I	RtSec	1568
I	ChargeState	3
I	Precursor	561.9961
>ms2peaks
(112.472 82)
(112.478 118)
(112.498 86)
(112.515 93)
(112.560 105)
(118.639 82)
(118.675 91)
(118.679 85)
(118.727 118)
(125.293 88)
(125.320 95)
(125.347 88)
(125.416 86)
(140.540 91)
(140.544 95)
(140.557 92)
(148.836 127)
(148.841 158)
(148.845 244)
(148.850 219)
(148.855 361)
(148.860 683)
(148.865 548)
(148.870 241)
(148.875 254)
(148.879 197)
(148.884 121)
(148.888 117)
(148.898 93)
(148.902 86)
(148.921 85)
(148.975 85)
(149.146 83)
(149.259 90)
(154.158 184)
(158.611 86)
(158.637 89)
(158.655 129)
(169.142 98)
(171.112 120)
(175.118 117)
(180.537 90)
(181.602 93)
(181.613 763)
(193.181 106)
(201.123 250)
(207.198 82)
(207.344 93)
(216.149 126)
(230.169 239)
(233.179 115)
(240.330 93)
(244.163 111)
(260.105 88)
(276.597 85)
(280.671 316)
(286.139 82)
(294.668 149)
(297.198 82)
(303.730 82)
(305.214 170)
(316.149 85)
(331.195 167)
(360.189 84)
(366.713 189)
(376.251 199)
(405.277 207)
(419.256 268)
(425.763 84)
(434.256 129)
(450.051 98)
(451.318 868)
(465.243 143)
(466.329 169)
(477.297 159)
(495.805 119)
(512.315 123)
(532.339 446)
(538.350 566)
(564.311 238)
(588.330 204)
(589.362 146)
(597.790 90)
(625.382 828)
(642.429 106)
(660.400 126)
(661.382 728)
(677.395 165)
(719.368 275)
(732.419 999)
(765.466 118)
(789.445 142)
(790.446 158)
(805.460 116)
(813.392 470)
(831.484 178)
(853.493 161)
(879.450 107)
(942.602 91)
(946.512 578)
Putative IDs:
  (tmtpro)-NLEAVDISSK(tmtpro) | 99%
PTMs: a TMTpro tag on the N-terminus and a TMTpro tag on K10
Formula: C61[13C]14H128N14[15N]4O24
Share of listed intensity explained: 31%
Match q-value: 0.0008
Observed mass: 1682.966 Da
Residues the ladder does not order: none
Assigned peaks:
m/z 451.318: y(1)+
m/z 538.350: y(2)+
m/z 625.382: y(3)+
m/z 853.493: y(5)+
m/z 419.256: b(1)+
m/z 532.339: b(2)+
m/z 661.382: b(3)+
m/z 732.419: b(4)+
m/z 831.484: b(5)+
m/z 946.512: b(6)+
m/z 286.139: int. AVD
m/z 316.149: int. DIS
m/z 305.214: tag ion

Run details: The specimen is from Homo sapiens. Recorded for this sample: material: Merkel cell carcinoma cells. Digest: trypsin. Tandem mass spectra were obtained on Orbitrap Eclipse by means of HCD fragmentation.